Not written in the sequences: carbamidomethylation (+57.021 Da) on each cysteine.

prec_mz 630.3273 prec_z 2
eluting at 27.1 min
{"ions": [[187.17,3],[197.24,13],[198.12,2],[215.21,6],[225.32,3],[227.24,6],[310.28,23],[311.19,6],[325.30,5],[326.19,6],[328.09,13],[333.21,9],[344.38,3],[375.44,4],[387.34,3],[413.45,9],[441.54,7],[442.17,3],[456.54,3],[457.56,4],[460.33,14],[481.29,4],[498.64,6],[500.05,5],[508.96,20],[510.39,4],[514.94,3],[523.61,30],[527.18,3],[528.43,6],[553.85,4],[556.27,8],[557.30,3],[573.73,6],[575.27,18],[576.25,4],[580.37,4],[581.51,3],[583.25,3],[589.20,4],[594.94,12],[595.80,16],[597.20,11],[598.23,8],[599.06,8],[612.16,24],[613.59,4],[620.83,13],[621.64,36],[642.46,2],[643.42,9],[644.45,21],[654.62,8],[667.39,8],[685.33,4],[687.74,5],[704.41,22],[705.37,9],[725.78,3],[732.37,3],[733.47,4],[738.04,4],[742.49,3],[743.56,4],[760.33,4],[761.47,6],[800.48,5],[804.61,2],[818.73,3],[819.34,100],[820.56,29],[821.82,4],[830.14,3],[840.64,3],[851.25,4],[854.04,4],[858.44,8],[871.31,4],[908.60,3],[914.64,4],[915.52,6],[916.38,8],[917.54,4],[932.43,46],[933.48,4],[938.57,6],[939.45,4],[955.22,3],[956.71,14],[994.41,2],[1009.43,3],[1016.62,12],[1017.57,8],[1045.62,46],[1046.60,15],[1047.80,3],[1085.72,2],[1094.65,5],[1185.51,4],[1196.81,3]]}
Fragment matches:
- y4, 460.33
- y5 +D, 575.27
- y6 +E, 704.41
- y7 +D, 819.34
- y8 +L, 932.43
- y9 +L, 1045.62
- y9^2, 523.61
- b2 +IT, 215.21
- b5 +LLD, 556.27
- b6 +E, 685.33
- b7 +D, 800.48
- b2-H2O, 197.24
- b3-H2O, 310.28
- b6-H2O, 667.39
- b9-H2O, 938.57
- a2, 187.17
- a4, 413.45
- precursor-H2O^2, 621.64
- y5 M+1, 576.25
- y6 M+1, 705.37
- y8 M+1, 933.48
- b9-H2O M+1, 939.45
- y9 M+1, 1046.60
Ranking:
* ITLLDEDGVER (very high)
Theoretical neutral mass: 1258.6405 Da
Precursor error: -0.4 ppm
Matched intensity: 48%
Cleavages seen: 6 of 10
Neutral mass: 1258.640 Da
Residues the ladder does not order: I1-T2, G8-R11

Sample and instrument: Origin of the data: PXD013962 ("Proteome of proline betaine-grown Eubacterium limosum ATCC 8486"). Sample source (organism): Eubacterium limosum. Digestion was done with trypsin. Mass spectrometer used: Orbitrap Fusion. Fragment m/z values are accurate only to about 0.5.